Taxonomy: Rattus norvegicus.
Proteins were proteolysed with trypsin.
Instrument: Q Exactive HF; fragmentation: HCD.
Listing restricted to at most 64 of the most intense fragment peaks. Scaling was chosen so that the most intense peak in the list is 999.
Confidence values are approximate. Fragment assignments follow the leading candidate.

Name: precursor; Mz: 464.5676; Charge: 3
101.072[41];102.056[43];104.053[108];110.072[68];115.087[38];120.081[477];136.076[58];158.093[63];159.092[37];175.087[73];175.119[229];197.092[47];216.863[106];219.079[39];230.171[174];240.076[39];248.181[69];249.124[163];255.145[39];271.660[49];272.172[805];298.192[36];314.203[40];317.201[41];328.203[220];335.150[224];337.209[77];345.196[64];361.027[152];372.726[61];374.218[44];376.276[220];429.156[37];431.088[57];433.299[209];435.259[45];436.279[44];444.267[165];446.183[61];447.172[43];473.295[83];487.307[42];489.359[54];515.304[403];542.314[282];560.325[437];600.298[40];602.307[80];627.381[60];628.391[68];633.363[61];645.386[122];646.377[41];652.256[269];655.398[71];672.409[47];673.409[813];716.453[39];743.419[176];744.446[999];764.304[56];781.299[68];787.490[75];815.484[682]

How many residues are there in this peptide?
A total of 10 residues.

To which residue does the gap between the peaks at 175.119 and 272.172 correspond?
Here the gap is 97.053, a match for proline (P) with its residue mass of 97.053.

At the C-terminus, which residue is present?
Arginine, i.e. R.

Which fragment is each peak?
175.119 → y1
272.172 → y2
764.304 → y6
345.196 → b1
444.267 → b2
515.304 → b3
628.391 → b4
743.419 → b5
158.093 → y1-NH3
255.145 → y2-NH3
317.201 → a1
487.307 → a3
104.053 → immonium M
230.171 → cleaved tag

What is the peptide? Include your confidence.
(+229.16)-DVAIDMMDPR (99%)

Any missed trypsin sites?
The peptide contains none.

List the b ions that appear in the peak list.
b1, b2, b3, b4 and b5.